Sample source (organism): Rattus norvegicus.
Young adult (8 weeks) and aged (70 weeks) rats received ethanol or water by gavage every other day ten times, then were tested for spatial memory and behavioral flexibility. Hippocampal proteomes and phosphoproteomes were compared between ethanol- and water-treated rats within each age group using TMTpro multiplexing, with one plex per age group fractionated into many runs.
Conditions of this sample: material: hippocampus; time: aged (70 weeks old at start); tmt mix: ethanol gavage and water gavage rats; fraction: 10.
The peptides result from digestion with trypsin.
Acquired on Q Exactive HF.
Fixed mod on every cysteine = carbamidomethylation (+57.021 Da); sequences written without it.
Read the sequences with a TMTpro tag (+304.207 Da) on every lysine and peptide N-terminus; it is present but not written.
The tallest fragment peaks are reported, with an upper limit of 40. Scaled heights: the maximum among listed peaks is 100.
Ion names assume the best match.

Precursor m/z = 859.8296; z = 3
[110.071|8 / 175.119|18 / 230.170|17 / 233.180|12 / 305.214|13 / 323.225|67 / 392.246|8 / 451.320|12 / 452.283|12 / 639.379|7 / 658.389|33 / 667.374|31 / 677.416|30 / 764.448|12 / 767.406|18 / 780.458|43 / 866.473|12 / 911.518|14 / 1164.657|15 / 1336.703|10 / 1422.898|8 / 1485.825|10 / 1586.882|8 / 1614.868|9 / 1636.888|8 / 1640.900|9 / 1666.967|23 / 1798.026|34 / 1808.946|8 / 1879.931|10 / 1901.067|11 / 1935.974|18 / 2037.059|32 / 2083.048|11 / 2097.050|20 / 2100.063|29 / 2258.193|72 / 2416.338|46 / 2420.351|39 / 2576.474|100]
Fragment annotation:
451.320 → y(1) +K
677.416 → y(3) +PE
764.448 → y(4) +S
911.518 → y(5) +F
1798.026 → y(10)
392.246 → b(1) +S
667.374 → b(4) +AGF
780.458 → b(5) +I
1422.898 → b(8) +PIK
1666.967 → b(10) +ED
1901.067 → b(12) +FS
639.379 → a(4)
305.214 → cleaved tag
Candidates, best first:
1. SAGFIPIKEDFSPEK | 99%
Matched intensity: 28%
Backbone bonds with an ion: 8 of 14
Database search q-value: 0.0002
Measured neutral mass: 2576.467 Da
Order not shown by the fragments: A2-F4, P6-K8, E9-D10, P13-E14